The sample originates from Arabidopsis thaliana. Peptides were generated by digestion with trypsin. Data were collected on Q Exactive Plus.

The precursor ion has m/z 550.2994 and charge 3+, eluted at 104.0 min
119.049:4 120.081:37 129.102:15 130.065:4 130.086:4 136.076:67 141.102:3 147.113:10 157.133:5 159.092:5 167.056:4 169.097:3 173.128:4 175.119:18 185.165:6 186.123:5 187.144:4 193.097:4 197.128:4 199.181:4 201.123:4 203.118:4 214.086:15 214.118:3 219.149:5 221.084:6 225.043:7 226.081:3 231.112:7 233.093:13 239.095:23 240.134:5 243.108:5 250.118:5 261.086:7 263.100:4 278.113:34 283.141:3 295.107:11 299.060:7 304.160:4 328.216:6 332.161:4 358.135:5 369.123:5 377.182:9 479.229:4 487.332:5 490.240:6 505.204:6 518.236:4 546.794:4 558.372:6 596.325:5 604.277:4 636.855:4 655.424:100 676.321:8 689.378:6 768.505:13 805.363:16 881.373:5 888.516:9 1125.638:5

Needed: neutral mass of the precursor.
By the relation M = (m/z − 1.00728) × 3, M is 1647.876 Da.

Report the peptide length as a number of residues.
A total of 14 residues.

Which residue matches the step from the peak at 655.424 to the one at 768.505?
The spacing comes out at 113.081. That corresponds to leucine or isoleucine (L/I), residue mass 113.084.

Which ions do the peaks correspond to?
y1 175.119 | y4 487.332 | y5 558.372 | y6 655.424 | y6++ 328.216 | y7 768.505 | y10 1125.638 | y11++ 636.855 | b2 278.113 | b3 377.182 | b7 881.373 | b2-NH3 261.086 | a2 250.118 | int(PA-CO) 141.102 | int(PA) 169.097 | int(NV-CO) 186.123 | int(NV) 214.118 | int(PAA) 240.134 | int(NQ) 243.108 | int(FD) 263.100 | int(DNQ) 358.135 | int(FDNQ) 505.204 | immonium F 120.081 | immonium Y 136.076

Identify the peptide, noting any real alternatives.
YNVFDNQLPAALKR - confident

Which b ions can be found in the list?
b2, b3 and b7.

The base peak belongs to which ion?
You are looking at y6 at m/z 655.424, which corresponds to the last 6 residues (PAALKR), charge 1+.

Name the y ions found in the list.
y1, y4, y5, y6, y7, y10 and y11.

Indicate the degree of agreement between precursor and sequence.
From the calculated m/z, 550.2984, an error of +1.9 ppm follows.